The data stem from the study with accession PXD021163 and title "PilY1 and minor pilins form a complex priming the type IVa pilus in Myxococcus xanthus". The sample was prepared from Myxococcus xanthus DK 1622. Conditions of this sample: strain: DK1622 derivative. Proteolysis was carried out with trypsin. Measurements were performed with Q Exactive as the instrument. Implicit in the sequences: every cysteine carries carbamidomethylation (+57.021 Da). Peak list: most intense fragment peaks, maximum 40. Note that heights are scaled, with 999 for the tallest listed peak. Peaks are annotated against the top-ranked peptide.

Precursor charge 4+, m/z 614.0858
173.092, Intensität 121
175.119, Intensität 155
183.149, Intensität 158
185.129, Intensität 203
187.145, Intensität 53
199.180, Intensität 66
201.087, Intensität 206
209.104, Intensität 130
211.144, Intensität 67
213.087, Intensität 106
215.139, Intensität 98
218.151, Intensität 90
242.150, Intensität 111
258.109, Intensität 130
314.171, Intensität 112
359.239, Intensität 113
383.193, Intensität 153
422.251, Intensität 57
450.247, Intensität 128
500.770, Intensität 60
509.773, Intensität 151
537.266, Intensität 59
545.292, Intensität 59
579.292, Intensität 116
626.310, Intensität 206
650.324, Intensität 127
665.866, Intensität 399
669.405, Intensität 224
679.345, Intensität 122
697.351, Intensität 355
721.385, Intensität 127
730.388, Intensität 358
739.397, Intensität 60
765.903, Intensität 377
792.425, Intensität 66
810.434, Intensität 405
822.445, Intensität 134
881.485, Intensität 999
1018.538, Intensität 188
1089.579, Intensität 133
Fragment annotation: 175.119 = y1 +R | 359.239 = y3 +LA | 669.405 = y6 +NPV | 881.485 = y8 +PD | 1018.538 = y9 +H | 509.773 = y9²⁺ | 1089.579 = y10 +A | 545.292 = y10²⁺ | 665.866 = y13²⁺ +GAL | 730.388 = y14²⁺ +E | 765.903 = y15²⁺ +A | 822.445 = y16²⁺ +L | 383.193 = b4 | 626.310 = b7 +ATA | 697.351 = b8 +A | 810.434 = b9 +L | 500.770 = y9-H2O²⁺ | 721.385 = y14-H2O²⁺ | 537.266 = b6-H2O | 679.345 = b8-H2O | 792.425 = b9-H2O | 173.092 = internal AT | 185.129 = internal AL | 201.087 = internal AE | 209.104 = internal AH | 213.087 = internal PD | 242.150 = internal GAL | 258.109 = internal AEG | 314.171 = internal LAE
Sequence: APDVATAALLAEGALAHPDNPVLAR
Probability: 0.99
Mods: none | Chemical formula: C108H177N31O34 | Mass error: +2.7 ppm | Share of listed intensity explained: 85% | Protein match: Alpha-2-macroglobulin domain-containing protein (MXAN_0813, Q1DE47) | Location: 414-438 | Taxon: Myxococcus xanthus | Observed mass: 2452.314 Da